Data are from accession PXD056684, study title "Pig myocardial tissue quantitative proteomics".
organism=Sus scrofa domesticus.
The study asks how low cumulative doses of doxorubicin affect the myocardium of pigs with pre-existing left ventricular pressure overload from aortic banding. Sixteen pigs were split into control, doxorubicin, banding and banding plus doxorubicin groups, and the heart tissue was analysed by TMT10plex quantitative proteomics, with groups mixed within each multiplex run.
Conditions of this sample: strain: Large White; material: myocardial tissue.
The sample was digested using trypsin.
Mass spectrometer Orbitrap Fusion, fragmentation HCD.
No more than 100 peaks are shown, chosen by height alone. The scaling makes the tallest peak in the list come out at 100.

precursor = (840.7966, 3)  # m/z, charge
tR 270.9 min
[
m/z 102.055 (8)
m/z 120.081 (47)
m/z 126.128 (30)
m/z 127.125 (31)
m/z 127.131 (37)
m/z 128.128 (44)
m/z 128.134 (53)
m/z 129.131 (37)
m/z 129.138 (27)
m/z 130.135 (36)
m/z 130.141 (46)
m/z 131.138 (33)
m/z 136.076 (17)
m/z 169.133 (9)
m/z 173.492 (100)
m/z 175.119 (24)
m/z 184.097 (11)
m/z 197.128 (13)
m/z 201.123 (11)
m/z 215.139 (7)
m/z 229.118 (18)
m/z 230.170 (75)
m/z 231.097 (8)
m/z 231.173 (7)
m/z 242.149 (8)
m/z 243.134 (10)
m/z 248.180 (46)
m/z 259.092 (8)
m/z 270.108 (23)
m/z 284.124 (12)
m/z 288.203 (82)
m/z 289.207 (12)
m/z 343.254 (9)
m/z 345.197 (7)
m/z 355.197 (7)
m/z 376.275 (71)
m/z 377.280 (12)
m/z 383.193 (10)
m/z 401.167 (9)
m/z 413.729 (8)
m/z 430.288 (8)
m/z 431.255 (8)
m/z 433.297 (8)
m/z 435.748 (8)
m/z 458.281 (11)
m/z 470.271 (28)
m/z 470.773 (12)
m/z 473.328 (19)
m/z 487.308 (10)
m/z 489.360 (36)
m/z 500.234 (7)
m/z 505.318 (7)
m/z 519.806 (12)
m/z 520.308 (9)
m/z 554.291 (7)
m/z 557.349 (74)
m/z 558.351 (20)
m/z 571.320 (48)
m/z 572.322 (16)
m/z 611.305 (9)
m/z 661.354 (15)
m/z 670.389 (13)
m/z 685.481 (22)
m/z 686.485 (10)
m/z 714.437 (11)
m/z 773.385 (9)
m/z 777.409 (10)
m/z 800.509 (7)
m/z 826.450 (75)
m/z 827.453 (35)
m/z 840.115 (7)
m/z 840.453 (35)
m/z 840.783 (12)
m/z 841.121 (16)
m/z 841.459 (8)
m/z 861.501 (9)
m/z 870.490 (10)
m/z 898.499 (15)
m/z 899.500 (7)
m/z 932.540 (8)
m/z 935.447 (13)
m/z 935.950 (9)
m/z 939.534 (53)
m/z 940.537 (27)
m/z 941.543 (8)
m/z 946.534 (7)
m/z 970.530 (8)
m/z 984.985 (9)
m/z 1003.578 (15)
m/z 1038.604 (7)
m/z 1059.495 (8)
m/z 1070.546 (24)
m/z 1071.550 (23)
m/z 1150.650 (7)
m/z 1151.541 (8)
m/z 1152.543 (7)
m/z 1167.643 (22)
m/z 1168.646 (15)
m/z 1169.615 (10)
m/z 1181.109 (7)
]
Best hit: (tmt)-DIVPGDIVEIAVGDK(succ)VPADIR
Confidence in the match: 0.90
Modifications: a TMT 6/10/11-plex tag on the N-terminus and succinylation on K15
Molecular formula: C109[13C]4H187N26[15N]O37
Measured neutral mass: 2519.368 Da
What each peak is:
* 102.055 = imm E
* 126.128 = reporter ion
* 127.125 = reporter ion
* 127.131 = reporter ion
* 128.128 = reporter ion
* 128.134 = reporter ion
* 129.131 = reporter ion
* 129.138 = reporter ion
* 130.135 = reporter ion
* 130.141 = reporter ion
* 131.138 = reporter ion
* 175.119 = y1
* 230.170 = intact tag
* 231.173 = intact tag iso1
* 270.108 = int PGD
* 284.124 = int PAD
* 288.203 = y2
* 289.207 = y2 iso1
* 345.197 = b1
* 383.193 = int PGDI
* 401.167 = int GDK(succ)
* 430.288 = a2
* 458.281 = b2
* 500.234 = int VGDK(succ)
* 554.291 = y5-NH3
* 557.349 = b3
* 558.351 = b3 iso1
* 571.320 = y5
* 572.322 = y5 iso1
* 611.305 = int PGDIVE
* 670.389 = y6
* 826.450 = b6
* 827.453 = b6 iso1
* 898.499 = y7
* 899.500 = y7 iso1
* 939.534 = b7
* 940.537 = b7 iso1
* 941.543 = b7 iso2
* 1038.604 = b8
* 1070.546 = y9
* 1071.550 = y9 iso1
* 1167.643 = b9
* 1168.646 = b9 iso1
* 1169.615 = y10